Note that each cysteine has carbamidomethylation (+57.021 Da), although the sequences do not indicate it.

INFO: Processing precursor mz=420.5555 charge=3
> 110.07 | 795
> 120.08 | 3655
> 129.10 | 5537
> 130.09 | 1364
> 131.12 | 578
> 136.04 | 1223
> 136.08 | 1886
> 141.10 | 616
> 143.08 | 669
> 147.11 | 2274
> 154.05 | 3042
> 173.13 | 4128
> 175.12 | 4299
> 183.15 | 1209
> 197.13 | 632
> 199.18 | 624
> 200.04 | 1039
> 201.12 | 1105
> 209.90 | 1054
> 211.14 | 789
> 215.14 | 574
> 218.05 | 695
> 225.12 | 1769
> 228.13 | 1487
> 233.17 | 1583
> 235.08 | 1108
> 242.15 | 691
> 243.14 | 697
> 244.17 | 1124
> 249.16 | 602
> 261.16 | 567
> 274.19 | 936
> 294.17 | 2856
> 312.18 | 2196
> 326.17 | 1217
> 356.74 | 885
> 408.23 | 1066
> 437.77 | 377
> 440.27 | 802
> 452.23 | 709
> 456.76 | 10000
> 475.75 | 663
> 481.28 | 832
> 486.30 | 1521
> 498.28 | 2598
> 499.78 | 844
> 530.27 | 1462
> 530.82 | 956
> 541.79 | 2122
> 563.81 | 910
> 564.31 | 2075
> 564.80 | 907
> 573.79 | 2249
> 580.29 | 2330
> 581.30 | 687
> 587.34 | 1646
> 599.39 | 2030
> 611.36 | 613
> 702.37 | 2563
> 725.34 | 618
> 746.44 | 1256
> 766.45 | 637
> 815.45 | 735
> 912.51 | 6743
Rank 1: ISM(ox)PLDFKHR 99%
Mods: oxidation on M3 | Elemental formula: C56H90N16O15S | Monoisotopic mass: 1258.6492 Da | Precursor mass error: -3.6 ppm | Cleavages seen: 9 of 9 | Protein match: Mitogen-activated protein kinase kinase kinase 11 (MAP3K11, Q16584) | Taxon: Homo sapiens | Measured neutral mass: 1258.645 Da | Stretches of unproven order: none
Peak labels:
  110.07 imm(H)
  120.08 imm(F)
  173.13 a2
  175.12 y1
  183.15 PL-CO internal
  201.12 b2
  211.14 PL internal
  235.08 SM(ox) internal
  294.17 y4^2
  312.18 y2
  326.17 PLD internal
  408.23 y6^2
  440.27 y3
  456.76 y7^2
  530.27 y8^2
  541.79 y9-CH4SO^2
  573.79 y9^2
  587.34 y4
  702.37 y5
  815.45 y6
  912.51 y7

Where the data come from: The biological material was derived from Homo sapiens. Conditions of this sample: material: cultured breast cancer cells. enzyme=trypsin. Fragmentation = HCD.